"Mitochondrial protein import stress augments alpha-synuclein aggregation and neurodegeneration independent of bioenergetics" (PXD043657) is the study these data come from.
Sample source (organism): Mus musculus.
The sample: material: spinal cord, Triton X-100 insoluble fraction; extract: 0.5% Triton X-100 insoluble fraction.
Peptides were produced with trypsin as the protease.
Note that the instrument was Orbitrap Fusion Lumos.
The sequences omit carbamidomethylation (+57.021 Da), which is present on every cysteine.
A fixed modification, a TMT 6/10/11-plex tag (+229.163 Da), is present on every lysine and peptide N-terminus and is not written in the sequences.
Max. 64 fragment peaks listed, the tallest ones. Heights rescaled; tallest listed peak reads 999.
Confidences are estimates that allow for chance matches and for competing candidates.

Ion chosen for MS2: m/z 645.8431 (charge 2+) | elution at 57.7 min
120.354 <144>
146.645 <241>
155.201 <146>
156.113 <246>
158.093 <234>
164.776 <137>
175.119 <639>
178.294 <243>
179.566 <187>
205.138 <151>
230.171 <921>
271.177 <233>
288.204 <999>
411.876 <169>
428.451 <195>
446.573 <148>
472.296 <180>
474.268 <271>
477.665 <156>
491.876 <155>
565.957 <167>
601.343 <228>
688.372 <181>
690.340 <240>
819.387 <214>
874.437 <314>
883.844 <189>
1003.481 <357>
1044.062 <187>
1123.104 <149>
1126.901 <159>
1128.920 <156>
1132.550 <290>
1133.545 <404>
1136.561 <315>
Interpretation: LEESEGELR 99%
Mods: only the fixed ones | Elemental formula: C51[13C]4H92N13[15N]O21 | Monoisotopic mass: 1289.6666 Da | Explained intensity: 54% | Bonds covered: 7 of 8 | Taxon: Mus musculus | Order taken from the database: L1-E2
Peak assignments:
m/z 158.09: y1-NH3
m/z 175.12: y1
m/z 230.17: intact tag
m/z 271.18: y2-NH3
m/z 288.20: y2
m/z 472.30: b2
m/z 474.27: y4
m/z 601.34: b3
m/z 688.37: b4
m/z 690.34: y6
m/z 819.39: y7
m/z 874.44: b6
m/z 1003.48: b7